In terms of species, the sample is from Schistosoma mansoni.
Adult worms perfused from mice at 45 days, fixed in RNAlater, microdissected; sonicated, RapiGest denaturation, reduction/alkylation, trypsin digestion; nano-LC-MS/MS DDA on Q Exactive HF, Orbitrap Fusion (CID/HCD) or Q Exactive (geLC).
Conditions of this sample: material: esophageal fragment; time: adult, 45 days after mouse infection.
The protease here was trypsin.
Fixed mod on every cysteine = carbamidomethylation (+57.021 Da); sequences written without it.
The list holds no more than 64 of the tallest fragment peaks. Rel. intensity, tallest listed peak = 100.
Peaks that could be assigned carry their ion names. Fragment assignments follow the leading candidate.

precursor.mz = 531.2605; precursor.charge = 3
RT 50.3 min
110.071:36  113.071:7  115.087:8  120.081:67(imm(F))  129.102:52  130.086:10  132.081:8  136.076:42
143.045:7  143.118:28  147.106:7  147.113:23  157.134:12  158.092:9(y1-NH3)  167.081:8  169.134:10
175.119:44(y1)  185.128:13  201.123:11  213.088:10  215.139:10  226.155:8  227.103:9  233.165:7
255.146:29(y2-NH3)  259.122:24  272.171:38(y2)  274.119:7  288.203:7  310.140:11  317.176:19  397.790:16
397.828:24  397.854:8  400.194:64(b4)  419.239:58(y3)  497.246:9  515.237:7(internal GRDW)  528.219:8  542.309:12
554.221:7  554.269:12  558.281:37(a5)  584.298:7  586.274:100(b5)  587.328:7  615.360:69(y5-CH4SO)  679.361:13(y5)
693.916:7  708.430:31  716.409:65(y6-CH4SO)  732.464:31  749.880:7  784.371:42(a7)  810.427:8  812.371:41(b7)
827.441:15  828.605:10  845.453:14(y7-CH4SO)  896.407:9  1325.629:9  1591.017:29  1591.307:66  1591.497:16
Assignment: AGRDWPETM[+15.9949]LFPR
Estimated confidence: firm
Other contenders: none in contention
Molecular formula: C71H106N20O20S
Monoisotopic mass: 1590.7613 Da
Precursor error: -1.0 ppm
Intensity explained: 48%
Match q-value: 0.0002
Protein's organism: Schistosoma mansoni
Order taken from the database: A1-D4, P6-E7, M9-L10